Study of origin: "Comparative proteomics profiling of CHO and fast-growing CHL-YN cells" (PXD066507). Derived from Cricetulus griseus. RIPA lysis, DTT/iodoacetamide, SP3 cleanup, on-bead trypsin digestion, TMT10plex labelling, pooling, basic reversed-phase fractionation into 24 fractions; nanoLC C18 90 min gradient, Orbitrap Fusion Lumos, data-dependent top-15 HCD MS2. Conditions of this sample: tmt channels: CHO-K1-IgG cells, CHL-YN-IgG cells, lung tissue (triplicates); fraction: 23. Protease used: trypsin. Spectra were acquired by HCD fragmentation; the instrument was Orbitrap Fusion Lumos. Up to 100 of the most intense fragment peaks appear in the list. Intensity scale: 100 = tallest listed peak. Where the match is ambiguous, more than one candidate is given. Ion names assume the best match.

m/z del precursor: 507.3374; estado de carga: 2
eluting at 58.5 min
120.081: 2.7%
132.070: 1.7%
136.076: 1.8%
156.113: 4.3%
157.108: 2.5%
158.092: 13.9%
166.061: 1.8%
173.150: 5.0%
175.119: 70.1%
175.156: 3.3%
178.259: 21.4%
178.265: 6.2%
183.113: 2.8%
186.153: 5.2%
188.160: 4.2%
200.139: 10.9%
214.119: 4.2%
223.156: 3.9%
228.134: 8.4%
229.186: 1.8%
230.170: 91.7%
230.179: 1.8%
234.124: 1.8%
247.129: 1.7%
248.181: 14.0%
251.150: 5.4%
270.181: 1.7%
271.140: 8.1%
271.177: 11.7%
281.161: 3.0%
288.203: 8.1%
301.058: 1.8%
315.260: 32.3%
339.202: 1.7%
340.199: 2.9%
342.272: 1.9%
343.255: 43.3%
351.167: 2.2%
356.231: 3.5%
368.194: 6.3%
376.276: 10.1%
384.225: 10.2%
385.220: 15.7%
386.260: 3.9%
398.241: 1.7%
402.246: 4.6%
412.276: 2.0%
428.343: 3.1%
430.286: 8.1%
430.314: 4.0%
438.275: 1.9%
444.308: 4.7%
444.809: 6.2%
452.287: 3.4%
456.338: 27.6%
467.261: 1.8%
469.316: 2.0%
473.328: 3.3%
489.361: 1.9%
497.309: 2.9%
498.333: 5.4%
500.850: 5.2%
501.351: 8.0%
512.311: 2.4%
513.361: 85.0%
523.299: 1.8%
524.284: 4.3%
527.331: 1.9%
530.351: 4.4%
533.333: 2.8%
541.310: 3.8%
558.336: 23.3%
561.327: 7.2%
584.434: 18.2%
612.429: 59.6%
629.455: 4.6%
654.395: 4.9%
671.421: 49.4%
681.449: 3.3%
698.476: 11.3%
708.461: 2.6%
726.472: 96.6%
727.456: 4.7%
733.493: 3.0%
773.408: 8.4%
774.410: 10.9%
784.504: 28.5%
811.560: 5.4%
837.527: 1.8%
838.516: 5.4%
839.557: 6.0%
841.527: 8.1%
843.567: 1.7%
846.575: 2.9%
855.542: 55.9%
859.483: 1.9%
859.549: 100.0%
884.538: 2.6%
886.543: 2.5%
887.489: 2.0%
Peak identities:
- 175.119: y1
- 288.203: y2
- 402.246: y3
- 558.336: y5
- 671.421: y6
- 343.255: b1
- 456.338: b2
- 513.361: b3
- 612.429: b4
- 726.472: b5
- 839.557: b6
- 157.108: y1-H2O
- 158.092: y1-NH3
- 271.177: y2-NH3
- 385.220: y3-NH3
- 541.310: y5-NH3
- 654.395: y6-NH3
- 708.461: b5-H2O
- 315.260: a1
- 428.343: a2
- 584.434: a4
- 698.476: a5
- 811.560: a6
- 498.333: precursor-H2O++
- 200.139: internal NI-CO
- 214.119: internal VN
- 228.134: internal NI
- 270.181: internal LGV
- 271.140: internal GVN
- 384.225: internal LGVN
- 230.170: cleaved tag
Top hit: (tmt)-LLGVNIR
Conf.: good
Modified residues: a TMT 6/10/11-plex tag on the N-terminus
Formula: C43[13C]4H85N12[15N]O11
Calculated monoisotopic mass: 1012.6596 Da
Precursor mass error: +0.6 ppm
Share of listed intensity explained: 62%
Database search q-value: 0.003